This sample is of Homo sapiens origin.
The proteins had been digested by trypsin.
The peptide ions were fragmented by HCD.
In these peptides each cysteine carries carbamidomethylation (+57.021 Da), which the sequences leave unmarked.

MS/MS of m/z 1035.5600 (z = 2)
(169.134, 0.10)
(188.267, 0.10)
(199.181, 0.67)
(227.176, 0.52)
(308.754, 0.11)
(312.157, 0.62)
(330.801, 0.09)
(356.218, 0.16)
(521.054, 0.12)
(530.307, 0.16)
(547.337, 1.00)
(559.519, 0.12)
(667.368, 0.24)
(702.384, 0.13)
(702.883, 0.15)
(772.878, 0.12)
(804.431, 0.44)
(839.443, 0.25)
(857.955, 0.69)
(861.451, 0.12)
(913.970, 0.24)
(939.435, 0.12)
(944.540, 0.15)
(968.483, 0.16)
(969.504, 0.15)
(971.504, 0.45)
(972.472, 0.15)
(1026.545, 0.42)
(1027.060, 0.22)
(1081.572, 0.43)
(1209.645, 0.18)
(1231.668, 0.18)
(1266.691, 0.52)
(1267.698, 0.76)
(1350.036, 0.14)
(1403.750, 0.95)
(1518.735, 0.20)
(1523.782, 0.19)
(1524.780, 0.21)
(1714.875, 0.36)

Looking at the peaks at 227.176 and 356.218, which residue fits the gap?
The residue mass of glutamate (E) is 129.043, which matches the gap of 129.042.

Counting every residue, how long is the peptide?
17 amino acid residues.

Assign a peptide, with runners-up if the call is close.
LLEPVDHGKIEYEPFRK (secure)

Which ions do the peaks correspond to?
199.18 [a2+], 227.18 [b2+], 312.16 [int. PVD], 356.22 [b3+], 530.31 [y4-NH3+], 547.34 [y4+], 667.37 [b6+], 702.38 [y11++], 702.88 [y11++ isotope], 804.43 [b7+], 839.44 [y6+], 857.96 [y14++], 861.45 [b8+], 913.97 [y15-NH3++], 968.48 [y7+], 1026.55 [precursor-H2O++], 1081.57 [y8+], 1231.67 [b11+], 1266.69 [y10+], 1267.70 [y10+ isotope], 1403.75 [y11+], 1523.78 [b13+], 1524.78 [b13+ isotope]

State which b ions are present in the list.
b2, b3, b6, b7, b8, b11 and b13.

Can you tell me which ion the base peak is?
The annotation at m/z 547.337 is y4+, which stands for the last 4 residues (PFRK), charge 1+.

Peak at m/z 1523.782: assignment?
Peak m/z 1523.782 -> b13+: the first 13 residues (LLEPVDHGKIEYE), charge 1+.